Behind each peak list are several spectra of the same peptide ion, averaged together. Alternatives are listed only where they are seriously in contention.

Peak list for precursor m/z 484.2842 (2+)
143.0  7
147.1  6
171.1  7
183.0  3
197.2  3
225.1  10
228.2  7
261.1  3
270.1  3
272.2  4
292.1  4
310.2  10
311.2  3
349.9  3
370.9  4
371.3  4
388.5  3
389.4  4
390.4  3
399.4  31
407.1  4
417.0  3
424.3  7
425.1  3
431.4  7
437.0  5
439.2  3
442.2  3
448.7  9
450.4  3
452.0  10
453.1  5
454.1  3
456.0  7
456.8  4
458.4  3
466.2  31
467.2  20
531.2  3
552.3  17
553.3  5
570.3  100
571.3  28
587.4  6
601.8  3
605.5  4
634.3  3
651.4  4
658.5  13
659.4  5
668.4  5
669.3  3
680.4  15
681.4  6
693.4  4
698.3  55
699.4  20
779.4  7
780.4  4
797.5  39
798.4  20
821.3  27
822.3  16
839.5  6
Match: GLVKPYYK
Posterior probability: 0.99
Could also be: none found
Modified residues: none | Elemental formula: C48H74N10O11 | Calculated mass: 966.5539 Da | Cleavages seen: 5 of 7 | Source protein: Alcohol dehydrogenase (adh1, P00332) | Residues: 314-321 | Species: Schizosaccharomyces pombe
Matched peaks:
570.3,y4+
698.3,y5+
797.5,y6+
399.4,y6++
571.3,y4+ iso1
699.4,y5+ iso1
798.4,y6+ iso1
552.3,y4-H2O+
680.4,y5-H2O+
658.5,b6+
310.2,y2+
171.1,b2+
147.1,y1+
659.4,b6+ iso1
270.1,b3+

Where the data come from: Sample species: Schizosaccharomyces pombe. Fragmentation type: CID. Expect fragment mass errors of up to 0.5 m/z.